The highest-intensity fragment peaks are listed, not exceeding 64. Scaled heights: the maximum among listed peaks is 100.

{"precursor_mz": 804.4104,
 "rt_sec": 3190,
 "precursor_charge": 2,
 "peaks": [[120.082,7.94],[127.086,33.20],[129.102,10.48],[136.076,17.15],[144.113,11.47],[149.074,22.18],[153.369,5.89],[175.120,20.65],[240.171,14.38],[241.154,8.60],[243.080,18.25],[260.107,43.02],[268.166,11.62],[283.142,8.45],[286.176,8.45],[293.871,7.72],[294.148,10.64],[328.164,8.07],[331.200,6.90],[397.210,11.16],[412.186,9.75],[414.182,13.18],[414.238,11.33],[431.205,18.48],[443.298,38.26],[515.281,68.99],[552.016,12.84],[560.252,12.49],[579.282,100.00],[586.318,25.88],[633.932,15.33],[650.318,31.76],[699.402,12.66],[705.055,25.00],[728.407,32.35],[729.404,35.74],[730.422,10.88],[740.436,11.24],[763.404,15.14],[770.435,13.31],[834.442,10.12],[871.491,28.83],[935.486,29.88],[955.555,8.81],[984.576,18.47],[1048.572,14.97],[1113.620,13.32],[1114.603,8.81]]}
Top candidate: MQK[Carbamyl]EITALAPSTM[Oxidation]K
How sure: probable
Elemental formula: C67H118N18O23S2
Calculated mass: 1606.8059 Da
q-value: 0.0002
What each peak is: y5+ 579.28; y5-CH4SO+ 515.28; b2+ 260.11; y6+ 650.32; y9+ 935.49; y9-CH4SO+ 871.49; y6-CH4SO+ 586.32; b3+ 431.21; y10-CH4SO+ 984.58; b2-NH3+ 243.08; y7+ 763.40; y10+ 1048.57; y11-CH4SO+ 1113.62; b3-NH3+ 414.18; y7-CH4SO+ 699.40; b4+ 560.25; ITA-H2O internal 268.17; K[Carbamyl]EI internal 414.24; y2+ 294.15; y1-H2O+ 129.10; y8+ 834.44; ITA internal 286.18; y3-CH4SO+ 331.20

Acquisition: Proteins were digested with trypsin.